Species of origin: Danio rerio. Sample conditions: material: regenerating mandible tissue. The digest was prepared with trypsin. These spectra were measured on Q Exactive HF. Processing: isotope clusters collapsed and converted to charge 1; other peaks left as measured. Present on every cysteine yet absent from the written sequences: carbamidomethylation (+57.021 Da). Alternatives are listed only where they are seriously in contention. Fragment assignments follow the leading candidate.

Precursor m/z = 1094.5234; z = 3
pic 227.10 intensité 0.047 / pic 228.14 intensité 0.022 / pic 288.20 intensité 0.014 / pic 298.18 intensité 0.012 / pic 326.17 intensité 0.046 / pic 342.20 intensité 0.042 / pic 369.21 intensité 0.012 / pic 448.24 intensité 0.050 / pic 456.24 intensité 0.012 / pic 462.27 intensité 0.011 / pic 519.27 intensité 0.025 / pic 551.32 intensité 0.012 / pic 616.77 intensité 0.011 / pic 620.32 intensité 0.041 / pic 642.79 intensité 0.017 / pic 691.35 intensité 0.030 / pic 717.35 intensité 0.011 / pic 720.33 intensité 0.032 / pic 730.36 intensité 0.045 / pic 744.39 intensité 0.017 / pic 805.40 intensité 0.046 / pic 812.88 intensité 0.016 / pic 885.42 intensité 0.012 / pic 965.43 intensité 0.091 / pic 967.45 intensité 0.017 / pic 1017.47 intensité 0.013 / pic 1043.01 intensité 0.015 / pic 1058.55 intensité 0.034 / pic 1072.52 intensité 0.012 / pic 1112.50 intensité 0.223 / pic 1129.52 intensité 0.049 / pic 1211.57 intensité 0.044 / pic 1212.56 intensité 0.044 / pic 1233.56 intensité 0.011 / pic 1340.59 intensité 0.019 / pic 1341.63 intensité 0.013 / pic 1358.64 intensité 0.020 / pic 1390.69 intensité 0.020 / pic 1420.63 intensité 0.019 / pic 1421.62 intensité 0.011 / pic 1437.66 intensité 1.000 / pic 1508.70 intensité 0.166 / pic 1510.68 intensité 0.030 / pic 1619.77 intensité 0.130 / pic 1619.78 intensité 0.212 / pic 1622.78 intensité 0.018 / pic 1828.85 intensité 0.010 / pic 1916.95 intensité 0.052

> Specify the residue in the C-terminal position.
Residue: arginine (R).

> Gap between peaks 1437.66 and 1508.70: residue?
Between the peaks lies a gap of 71.04, matching alanine (A), for which the residue mass is 71.04.

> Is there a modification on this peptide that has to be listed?
No reportable modification.

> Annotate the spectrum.
288.20 = y2 +LR; 448.24 = y3 +C; 519.27 = y4 +A; 620.32 = y5 +T; 691.35 = y6 +A; 805.40 = y7 +N; 965.43 = y8 +C; 1112.50 = y9 +F; 1211.57 = y10 +V; 1340.59 = y11 +E; 1437.66 = y12 +P; 1508.70 = y13 +A; 1212.56 = y22^2; 342.20 = b3 +VIE; 744.39 = b7; 1058.55 = b10 +NTV; 1358.64 = b13 +DNA; 1420.63 = y12-NH3; 1341.63 = b13-NH3; 227.10 = internal EP; 326.17 = internal PEV; 369.21 = internal SLAP

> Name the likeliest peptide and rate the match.
VIEPFSANTVDNANTSLAPEVFCNATACLR
Conf.: 0.99